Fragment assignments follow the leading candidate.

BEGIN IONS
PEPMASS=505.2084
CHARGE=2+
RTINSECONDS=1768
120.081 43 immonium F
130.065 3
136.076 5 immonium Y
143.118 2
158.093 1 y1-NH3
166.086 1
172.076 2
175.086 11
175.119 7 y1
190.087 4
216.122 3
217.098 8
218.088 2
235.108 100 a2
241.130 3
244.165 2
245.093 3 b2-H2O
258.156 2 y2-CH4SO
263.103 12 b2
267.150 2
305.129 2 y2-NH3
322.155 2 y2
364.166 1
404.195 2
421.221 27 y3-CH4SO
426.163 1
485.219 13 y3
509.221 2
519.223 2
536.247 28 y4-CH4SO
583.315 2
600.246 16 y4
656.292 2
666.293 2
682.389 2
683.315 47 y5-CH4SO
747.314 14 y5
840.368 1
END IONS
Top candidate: DFFDYM[Oxidation]R
Conf.: 0.99
Elemental formula: C46H60N10O14S
Monoisotopic mass: 1008.4011 Da
Precursor error: +1.1 ppm
Share of listed intensity explained: 84%
Bond coverage: 5 of 6
Protein: UDP-4-keto-6-deoxy-N-acetylglucosamine 4-aminotransferase (pseC, D5RFF7)
Species: Fusobacterium nucleatum
Measured neutral mass: 1008.402 Da
Order not fixed by the main ion series: D1-F2

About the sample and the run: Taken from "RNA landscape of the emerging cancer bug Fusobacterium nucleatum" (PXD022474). The sample was prepared from Fusobacterium nucleatum subsp. nucleatum ATCC 23726. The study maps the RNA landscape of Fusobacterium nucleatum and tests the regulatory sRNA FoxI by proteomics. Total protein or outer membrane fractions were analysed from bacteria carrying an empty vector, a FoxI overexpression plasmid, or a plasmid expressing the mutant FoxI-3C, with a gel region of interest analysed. Sample conditions: strain: ATCC 23726. Digestion of the proteins employed trypsin. Instrument: Orbitrap Fusion (fragmentation by HCD).